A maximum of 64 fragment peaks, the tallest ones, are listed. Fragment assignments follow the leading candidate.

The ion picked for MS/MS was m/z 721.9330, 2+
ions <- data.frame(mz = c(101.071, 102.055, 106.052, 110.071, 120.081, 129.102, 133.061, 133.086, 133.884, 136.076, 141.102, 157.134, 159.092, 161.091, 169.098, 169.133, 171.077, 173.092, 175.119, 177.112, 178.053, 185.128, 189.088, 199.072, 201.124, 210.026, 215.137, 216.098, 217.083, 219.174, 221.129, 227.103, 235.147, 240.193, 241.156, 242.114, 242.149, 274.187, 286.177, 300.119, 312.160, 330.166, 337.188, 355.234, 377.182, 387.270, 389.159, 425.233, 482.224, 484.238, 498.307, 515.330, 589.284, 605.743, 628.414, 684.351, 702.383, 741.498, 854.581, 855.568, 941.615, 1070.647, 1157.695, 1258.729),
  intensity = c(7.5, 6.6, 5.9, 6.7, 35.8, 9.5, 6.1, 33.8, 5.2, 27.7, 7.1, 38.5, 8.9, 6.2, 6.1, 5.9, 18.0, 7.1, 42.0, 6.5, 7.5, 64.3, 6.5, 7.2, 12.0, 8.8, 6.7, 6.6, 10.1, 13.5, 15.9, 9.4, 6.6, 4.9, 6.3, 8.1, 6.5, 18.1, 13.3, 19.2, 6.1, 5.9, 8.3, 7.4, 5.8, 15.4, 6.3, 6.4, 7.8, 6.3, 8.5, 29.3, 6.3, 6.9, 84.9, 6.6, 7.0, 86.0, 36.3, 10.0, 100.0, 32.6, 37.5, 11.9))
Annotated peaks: 175.119 y1, 274.187 y2, 387.270 y3, 515.330 y4, 628.414 y5, 741.498 y6, 854.581 y7, 941.615 y8, 1070.647 y9, 1157.695 y10, 1258.729 y11, 185.128 b2, 286.177 b3, 589.284 b6, 498.307 y4-NH3, 484.238 b5-H2O, 684.351 b7-H2O, 157.134 a2, 161.091 internal TS-CO, 171.077 internal TS-H2O, 173.092 internal AT, 189.088 internal TS, 199.072 internal SE-H2O, 201.124 internal SL, 217.083 internal SE, 242.149 internal LQ, 330.166 internal ESL, 355.234 internal ILQ, 101.071 Q immonium, 102.055 E immonium
Best hit: LATSESLILQLVR
Conf.: 99%
Explained intensity: 68%; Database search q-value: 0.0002; Protein match: Isochorismatase domain-containing protein 2A (Isoc2a, P85094); Position in protein: 158-170; Protein's organism: Mus musculus; Precursor neutral mass: 1441.851 Da; Peptide ends: one end was not made by the enzyme

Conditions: The specimen is from Mus musculus. Sample conditions: strain: C57BL/6J; material: testis; time: 8 weeks of age; extract: calmodulin immunoprecipitation eluate. The protease here was trypsin. The peptides were measured on Q Exactive HF. Where isotope peaks gave a fragment's charge, it was converted to its singly charged m/z.